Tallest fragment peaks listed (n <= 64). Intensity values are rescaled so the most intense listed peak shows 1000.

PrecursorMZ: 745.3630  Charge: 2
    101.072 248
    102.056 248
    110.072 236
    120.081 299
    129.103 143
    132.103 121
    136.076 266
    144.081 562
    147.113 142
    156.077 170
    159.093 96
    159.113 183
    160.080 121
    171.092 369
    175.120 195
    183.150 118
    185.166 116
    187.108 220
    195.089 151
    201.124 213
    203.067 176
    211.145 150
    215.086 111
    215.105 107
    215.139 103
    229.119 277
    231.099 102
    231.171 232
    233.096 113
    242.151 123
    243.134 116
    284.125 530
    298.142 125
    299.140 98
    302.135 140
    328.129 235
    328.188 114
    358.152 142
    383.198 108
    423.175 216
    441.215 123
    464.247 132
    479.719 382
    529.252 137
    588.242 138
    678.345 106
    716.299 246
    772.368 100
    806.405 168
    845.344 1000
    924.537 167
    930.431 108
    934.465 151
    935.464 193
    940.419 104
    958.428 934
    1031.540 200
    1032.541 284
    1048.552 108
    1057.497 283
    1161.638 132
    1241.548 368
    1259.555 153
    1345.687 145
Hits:
* GHYTEGAELVDSVL | high
PTMs: none | Calculated mass: 1488.7096 Da | Precursor mass error: +1.2 ppm | Intensity explained: 47% | Bonds covered: 9 of 13 | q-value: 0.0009 | Measured neutral mass: 1488.711 Da | Cleavage: one end was not made by the enzyme | Stretches of unproven order: G1-H2, T4-E5, G6-A7, D11-S12
Marked peaks:
* 102.056 = E immonium
* 110.072 = H immonium
* 132.103 = y1
* 136.076 = Y immonium
* 195.089 = b2
* 231.171 = y2
* 284.125 = internal VDS-18
* 302.135 = internal VDS
* 328.188 = internal LVD
* 358.152 = b3
* 423.175 = b8^2
* 479.719 = b9^2
* 529.252 = b10^2
* 588.242 = b5
* 716.299 = b7
* 845.344 = b8
* 930.431 = a9
* 940.419 = b9-18
* 958.428 = b9
* 1057.497 = b10
* 1241.548 = b12-18
* 1259.555 = b12

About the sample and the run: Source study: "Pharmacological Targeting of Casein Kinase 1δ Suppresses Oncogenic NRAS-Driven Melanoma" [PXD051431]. The sample was sourced from Homo sapiens. Recorded for this sample: strain: SK-MEL-103; material: cells; treatment: bait: FLAG-S-NRAS Q61R; extract: tandem affinity purification (anti-FLAG then S-protein). Digestion of the proteins employed trypsin. Fragmentation was carried out by HCD, with Q Exactive as the instrument.